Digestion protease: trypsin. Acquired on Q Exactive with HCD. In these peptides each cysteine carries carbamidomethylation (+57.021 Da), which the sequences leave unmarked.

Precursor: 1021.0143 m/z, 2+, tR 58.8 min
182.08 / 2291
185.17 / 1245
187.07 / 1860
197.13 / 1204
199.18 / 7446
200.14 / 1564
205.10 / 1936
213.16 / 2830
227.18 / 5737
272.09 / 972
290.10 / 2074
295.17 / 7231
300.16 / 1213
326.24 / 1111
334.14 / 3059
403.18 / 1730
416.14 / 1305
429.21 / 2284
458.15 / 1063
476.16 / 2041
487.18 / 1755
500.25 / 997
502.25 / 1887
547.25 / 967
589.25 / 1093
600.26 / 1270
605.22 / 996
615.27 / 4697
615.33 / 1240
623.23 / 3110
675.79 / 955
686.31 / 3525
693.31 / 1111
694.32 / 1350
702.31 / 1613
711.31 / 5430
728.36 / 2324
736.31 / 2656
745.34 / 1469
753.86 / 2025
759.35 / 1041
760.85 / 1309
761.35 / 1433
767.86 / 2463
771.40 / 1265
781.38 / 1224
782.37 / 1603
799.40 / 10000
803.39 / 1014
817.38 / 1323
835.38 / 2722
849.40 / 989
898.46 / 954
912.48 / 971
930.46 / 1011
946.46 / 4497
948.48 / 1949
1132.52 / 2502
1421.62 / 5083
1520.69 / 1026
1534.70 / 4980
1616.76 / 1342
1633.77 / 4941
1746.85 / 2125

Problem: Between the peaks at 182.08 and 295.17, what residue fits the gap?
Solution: It works out to 113.09, which fits leucine or isoleucine (L/I) (residue mass 113.08).

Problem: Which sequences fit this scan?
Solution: AKNDADAIFGESSDLVLLY
Estimated confidence: 99%

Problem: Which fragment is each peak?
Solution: y1+ (182.08); int(LV-CO) (185.17); int(DA) (187.07); int(LL-CO) (199.18); b2+ (200.14); int(FG) (205.10); int(LV) (213.16); int(LL) (227.18); int(SSD-H2O) (272.09); int(SSD) (290.10); y2+ (295.17); int(DAI) (300.16); int(LVL) (326.24); int(FGE) (334.14); int(SSDL) (403.18); int(NDAD) (416.14); b4+ (429.21); b5+ (500.25); b6+ (615.27); b7+ (686.31); b14-H2O++ (702.31); b14++ (711.31); b15++ (767.86); a8+ (771.40); b8-H2O+ (781.38); b8-NH3+ (782.37); b8+ (799.40); b9+ (946.46); b11+ (1132.52); b14+ (1421.62); b15+ (1534.70); b16-NH3+ (1616.76); b16+ (1633.77); b17+ (1746.85)

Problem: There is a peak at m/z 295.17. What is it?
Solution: The peak at m/z 295.17 comes from y2+, that is, the last 2 residues (LY), charge 1+.